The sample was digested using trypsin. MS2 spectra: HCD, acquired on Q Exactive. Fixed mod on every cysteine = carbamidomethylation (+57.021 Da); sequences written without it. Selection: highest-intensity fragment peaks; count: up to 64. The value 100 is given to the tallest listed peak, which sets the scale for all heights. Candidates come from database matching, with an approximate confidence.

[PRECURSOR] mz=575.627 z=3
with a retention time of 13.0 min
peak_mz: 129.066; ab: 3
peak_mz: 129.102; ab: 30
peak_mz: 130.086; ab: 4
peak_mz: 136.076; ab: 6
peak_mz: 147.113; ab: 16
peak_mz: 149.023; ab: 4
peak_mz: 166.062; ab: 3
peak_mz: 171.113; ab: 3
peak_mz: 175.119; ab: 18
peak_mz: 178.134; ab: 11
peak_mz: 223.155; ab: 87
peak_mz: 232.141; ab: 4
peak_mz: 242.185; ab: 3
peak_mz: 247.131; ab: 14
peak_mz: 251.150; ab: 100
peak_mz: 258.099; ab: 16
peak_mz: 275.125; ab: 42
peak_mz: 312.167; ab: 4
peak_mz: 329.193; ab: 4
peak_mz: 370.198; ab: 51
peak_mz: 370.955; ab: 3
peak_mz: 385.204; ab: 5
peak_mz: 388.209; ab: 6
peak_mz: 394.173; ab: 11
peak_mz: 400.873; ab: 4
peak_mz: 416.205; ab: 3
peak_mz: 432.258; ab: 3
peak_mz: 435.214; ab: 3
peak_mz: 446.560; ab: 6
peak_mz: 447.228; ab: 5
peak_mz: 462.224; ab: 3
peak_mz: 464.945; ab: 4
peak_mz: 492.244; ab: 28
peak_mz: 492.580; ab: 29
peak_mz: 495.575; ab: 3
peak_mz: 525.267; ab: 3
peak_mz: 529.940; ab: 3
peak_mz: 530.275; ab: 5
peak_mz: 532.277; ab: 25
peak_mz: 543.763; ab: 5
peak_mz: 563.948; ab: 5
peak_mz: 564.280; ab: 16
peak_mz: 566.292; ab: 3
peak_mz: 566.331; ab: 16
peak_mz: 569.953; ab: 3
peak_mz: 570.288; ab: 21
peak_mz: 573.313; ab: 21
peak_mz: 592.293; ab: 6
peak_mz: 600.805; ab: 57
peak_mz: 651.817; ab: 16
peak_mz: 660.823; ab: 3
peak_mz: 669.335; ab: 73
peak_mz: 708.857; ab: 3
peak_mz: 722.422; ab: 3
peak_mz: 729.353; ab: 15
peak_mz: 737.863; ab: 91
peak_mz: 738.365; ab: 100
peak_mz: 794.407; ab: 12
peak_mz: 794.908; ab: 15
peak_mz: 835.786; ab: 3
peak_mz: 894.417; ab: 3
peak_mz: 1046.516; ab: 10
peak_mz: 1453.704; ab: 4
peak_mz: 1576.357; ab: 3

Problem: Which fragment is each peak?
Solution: 175.119 -> y1, 232.141 -> y2, 329.193 -> y3, 573.313 -> y5, 532.277 -> y10^2+, 600.805 -> y11^2+, 669.335 -> y12^2+, 446.560 -> y12^3+, 737.863 -> y13^2+, 492.244 -> y13^3+, 794.407 -> y14^2+, 529.940 -> y14^3+, 251.150 -> b2, 388.209 -> b3, 525.267 -> b4, 312.167 -> y3-NH3, 1046.516 -> y10-NH3, 592.293 -> y11-NH3^2+, 660.823 -> y12-NH3^2+, 729.353 -> y13-NH3^2+, 370.198 -> b3-H2O, 738.365 -> b13-H2O^2+, 223.155 -> a2, 569.953 -> p-NH3^3+, 247.131 -> internal HH-CO, 275.125 -> internal HH, 136.076 -> immonium Y, 492.580 -> y13^3+ 13C, 530.275 -> y14^3+ 13C, 794.908 -> y14^2+ 13C

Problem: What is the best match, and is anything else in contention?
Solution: HLHHHGGYGRPFPGR
Conf.: near certain, 99%